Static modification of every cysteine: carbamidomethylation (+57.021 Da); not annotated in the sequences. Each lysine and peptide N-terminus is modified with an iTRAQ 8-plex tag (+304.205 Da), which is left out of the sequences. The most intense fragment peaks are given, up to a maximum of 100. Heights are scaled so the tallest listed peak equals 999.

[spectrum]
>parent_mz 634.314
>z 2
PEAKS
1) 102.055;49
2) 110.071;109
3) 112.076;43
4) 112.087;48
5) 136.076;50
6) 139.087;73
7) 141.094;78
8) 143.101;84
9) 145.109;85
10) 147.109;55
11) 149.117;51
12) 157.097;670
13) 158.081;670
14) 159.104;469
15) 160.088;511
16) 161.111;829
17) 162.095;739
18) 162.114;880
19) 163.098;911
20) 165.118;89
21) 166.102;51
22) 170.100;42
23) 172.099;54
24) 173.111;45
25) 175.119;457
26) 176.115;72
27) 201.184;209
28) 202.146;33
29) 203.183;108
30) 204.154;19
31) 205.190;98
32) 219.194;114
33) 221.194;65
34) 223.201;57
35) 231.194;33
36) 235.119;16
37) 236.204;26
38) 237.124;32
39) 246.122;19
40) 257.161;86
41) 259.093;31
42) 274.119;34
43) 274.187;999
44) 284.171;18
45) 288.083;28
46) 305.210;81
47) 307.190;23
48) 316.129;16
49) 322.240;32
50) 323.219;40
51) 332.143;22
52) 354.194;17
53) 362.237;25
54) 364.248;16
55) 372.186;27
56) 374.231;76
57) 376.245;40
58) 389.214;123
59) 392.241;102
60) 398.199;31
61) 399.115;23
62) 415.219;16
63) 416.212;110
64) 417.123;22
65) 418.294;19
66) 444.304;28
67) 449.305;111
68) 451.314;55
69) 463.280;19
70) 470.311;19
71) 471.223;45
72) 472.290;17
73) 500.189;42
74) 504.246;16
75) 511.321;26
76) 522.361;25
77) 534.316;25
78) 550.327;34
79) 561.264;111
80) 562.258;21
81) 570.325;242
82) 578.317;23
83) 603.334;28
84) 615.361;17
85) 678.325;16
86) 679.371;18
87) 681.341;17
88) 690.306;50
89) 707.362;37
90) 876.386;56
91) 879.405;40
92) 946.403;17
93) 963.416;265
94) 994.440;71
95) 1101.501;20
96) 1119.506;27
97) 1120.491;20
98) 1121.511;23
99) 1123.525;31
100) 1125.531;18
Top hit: SWEGDDVR (prob. 99%)
Molecular formula: C47[13C]7H82N15[15N]O19
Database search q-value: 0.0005
From protein: Insulinase family protein (PTTT1_LOCUS45096, A0A8J9TDL0)
Location: 171-178
Taxon: Phaeodactylum tricornutum
Order taken from the database: none
Peak annotations: y1 (175.119); y2 (274.187); y3 (389.214); y4 (504.246); y5 (561.264); y6 (690.306); y7 (876.386); b1 (392.241); b2 (578.317); b3 (707.362); b5 (879.405); b6 (994.440); y2-NH3 (257.161); y3-NH3 (372.186); a1 (364.248); a2 (550.327); a3 (679.371); imm. E (102.055); imm. R-NH3 (112.087); cleaved tag (305.210)

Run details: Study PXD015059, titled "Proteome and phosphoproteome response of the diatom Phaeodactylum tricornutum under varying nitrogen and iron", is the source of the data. The sample was prepared from Phaeodactylum tricornutum. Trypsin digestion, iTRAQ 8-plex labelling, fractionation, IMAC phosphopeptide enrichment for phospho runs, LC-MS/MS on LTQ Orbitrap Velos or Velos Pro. Recorded for this sample: material: cells. Proteins were proteolysed with trypsin. The peptides were measured on LTQ Orbitrap Velos.